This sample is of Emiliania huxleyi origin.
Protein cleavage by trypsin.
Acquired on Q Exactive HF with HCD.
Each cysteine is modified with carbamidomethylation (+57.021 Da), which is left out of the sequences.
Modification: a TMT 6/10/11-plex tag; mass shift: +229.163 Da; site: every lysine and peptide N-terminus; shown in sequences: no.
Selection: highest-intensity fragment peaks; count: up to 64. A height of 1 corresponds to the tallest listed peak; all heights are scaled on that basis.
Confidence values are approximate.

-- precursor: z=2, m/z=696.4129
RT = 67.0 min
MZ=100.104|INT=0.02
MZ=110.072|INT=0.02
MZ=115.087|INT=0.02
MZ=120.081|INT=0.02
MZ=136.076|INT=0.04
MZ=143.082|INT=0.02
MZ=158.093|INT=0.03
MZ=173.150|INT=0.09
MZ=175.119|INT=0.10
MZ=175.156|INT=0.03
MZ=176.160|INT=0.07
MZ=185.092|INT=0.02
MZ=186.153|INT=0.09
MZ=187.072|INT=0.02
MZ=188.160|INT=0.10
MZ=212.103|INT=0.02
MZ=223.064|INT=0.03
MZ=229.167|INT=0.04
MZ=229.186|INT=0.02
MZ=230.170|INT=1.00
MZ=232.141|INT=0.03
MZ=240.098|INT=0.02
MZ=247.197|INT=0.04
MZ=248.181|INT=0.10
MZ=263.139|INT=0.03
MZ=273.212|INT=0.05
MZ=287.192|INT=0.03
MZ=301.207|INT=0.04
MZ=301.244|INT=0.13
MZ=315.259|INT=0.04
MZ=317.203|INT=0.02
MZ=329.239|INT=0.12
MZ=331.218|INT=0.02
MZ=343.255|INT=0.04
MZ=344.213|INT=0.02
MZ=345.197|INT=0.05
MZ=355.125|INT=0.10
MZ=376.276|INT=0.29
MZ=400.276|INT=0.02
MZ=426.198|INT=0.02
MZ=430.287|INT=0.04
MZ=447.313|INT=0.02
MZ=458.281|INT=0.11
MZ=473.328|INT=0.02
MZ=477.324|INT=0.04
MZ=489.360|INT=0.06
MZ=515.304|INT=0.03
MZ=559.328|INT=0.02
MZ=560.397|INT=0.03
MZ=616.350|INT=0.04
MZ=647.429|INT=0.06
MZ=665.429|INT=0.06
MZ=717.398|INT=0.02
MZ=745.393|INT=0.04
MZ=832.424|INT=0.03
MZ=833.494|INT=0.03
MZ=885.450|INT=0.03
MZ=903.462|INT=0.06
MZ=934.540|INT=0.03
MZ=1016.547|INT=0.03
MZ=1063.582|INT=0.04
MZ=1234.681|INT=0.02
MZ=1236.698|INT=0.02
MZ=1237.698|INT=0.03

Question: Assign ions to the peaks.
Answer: 376.276 = y1, 489.360 = y2, 560.397 = y3, 647.429 = y4, 833.494 = y6, 934.540 = y7, 1063.582 = y8, 329.239 = b1, 458.281 = b2, 559.328 = b3, 616.350 = b4, 745.393 = b5, 832.424 = b6, 903.462 = b7, 1016.547 = b8, 885.450 = b7-H2O, 301.244 = a1, 430.287 = a2, 717.398 = a5, 230.170 = whole tag

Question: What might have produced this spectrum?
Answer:
1. VETGESAIK - 0.99

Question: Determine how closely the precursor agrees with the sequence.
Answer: The deviation from the calculated m/z of 696.4109 is +2.8 ppm.

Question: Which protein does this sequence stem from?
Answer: Immune mapped protein 2 N-terminal domain-containing protein (EMIHUDRAFT_439170, R1B4T2), residues 259 to 267; number of other genes with the same peptide: 1.